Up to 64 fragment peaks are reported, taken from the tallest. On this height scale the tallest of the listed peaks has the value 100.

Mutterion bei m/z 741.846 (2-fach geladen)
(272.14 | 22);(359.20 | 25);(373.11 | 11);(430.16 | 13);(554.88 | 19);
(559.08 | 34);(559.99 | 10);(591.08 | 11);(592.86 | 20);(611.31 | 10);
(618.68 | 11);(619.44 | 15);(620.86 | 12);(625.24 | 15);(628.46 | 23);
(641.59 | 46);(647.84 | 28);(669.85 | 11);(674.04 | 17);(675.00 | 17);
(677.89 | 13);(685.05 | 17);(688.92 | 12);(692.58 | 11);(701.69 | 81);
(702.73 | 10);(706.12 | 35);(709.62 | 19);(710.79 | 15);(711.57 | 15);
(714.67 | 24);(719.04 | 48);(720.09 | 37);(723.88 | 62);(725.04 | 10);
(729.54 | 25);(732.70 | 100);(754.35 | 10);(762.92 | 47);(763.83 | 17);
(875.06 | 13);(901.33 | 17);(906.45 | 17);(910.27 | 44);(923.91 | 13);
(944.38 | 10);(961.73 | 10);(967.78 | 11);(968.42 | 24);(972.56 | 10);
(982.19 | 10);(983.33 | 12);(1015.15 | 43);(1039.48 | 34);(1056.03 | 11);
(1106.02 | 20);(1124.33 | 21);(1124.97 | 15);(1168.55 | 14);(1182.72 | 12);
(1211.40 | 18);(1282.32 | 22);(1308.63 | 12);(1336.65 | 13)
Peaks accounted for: 272.14 y2, 359.20 y3, 430.16 y4, 559.08 y5, 559.99 y5 13C, 641.59 y11++, 706.12 y6, 732.70 parent-H2O++, 762.92 y7, 763.83 y7 13C, 910.27 y8, 1039.48 y9, 1124.33 b10, 1168.55 y10, 1211.40 b11, 1282.32 y11
Best candidate: TVNEEFGFEASPR (99%)
Calculated mass: 1481.6787 Da
Backbone bonds with an ion: 10 of 12
Precursor neutral mass: 1481.677 Da
Order taken from the database: T1-V2, P12-R13

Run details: Enzymatic digestion was performed using trypsin. Instrument and fragmentation method: Orbitrap Fusion Lumos, CID. Low-resolution MS/MS; allow 0.5 m/z on fragment masses.